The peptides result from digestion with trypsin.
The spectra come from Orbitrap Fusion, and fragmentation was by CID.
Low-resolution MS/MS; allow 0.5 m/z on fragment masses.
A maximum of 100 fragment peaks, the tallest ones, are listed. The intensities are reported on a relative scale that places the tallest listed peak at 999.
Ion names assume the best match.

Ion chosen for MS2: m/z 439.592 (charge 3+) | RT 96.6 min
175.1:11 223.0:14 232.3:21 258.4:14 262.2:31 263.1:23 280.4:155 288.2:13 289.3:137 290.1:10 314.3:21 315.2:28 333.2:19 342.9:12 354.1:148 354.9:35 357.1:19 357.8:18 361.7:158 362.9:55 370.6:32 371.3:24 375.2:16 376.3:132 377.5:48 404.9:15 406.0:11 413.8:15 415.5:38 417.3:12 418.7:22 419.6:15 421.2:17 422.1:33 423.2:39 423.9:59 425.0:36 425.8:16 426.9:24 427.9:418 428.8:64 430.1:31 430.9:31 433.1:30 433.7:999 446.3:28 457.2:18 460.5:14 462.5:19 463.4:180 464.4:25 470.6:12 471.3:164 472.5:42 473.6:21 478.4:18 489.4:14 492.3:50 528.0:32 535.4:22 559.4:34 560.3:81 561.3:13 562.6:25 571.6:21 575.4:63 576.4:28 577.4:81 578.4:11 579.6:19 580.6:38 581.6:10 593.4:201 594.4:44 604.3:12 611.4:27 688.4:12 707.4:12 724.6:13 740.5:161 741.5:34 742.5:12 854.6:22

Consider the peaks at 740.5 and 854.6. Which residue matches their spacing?
It works out to 114.1, which fits asparagine (N) (residue mass 114.0).

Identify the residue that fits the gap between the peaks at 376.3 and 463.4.
The gap amounts to 87.1; the matching residue is serine (S) at residue mass 87.0.

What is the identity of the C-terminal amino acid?
Lysine, written K.

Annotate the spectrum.
289.3	y3 2+
354.1	y4-H2O 2+ or y4-NH3 2+
361.7	b4-H2O 2+
376.3	y1
377.5	y1 13C
427.9	b5 2+
433.7	precursor-H2O 3+
446.3	y2-NH3
463.4	y2
471.3	b6 2+
492.3	b2
559.4	y3-H2O
560.3	y3-NH3
561.3	y3-NH3 13C
575.4	b3-H2O
576.4	b3-H2O 13C
577.4	y3
578.4	y3 13C
593.4	b3
594.4	b3 13C
740.5	b4
741.5	b4 13C
854.6	b5

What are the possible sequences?
[+229.1629]-YVTFNSK[+229.1629]
How sure: very high

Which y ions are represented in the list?
y1, y2 and y3.

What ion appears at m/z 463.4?
Ion: y2. m/z: 463.4. Corresponds to the last 2 residues (SK), charge 1+.

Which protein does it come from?
Sodium-coupled neutral amino acid symporter 1 (SLC38A1, Q9H2H9), residues 268 to 274.